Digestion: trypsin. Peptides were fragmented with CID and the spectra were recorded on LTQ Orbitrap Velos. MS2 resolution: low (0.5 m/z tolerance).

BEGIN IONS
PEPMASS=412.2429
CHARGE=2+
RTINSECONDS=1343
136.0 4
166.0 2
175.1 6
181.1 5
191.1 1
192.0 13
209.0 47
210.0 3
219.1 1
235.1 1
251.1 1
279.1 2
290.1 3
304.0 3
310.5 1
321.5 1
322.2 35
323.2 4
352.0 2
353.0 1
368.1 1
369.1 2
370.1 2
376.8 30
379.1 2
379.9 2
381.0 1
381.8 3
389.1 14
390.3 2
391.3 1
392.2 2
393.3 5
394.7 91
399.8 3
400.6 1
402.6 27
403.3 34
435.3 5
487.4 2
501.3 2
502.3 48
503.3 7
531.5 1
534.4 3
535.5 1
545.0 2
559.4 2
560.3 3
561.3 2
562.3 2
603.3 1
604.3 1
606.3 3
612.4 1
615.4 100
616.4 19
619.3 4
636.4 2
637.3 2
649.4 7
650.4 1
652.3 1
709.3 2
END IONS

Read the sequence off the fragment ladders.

Neutral precursor mass: 822.471 Da, from m/z 412.2429 at charge 2+.

Start at 19.018 (water plus a proton) and follow the y series from the C-terminus:
y1 175.1: +156.1 = R
y2 290.1: +115.0 = D
y3 389.1: +99.0 = V
y4 502.3: +113.2 = L/I
y5 615.4: +113.1 = L/I
Last y ion to MH+: 208.1 = tentatively A + H, order unknown

Reading the b ions from the N-terminus, with a proton (1.007) as the start:
b2 209.0: +208.0 = tentatively A + H, order unknown
b3 322.2: +113.2 = L/I
b4 435.3: +113.1 = L/I
b5 534.4: +99.1 = V
b6 649.4: +115.0 = D
Subtract the last b ion from the whole peptide (MH+, less water): 156.1 = R

So far the sequence reads <208.0>LLVDR, with masses in place of the unread parts. L is written for L/I.

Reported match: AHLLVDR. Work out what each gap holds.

- AH: calculated 208.096, observed 208.0
Its calculated mass is 822.471 Da, and the precursor gives 822.471.

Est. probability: 99%
Annotation:
615.4	y5
502.3	y4
209.0	b2
322.2	b3
403.3	p-H2O^2
376.8	y6^2
616.4	y5 isotope
389.1	y3
192.0	b2-NH3
649.4	b6
503.3	y4 isotope
175.1	y1
435.3	b4
181.1	a2
534.4	b5
290.1	y2
390.3	y3 isotope
650.4	b6 isotope
535.5	b5 isotope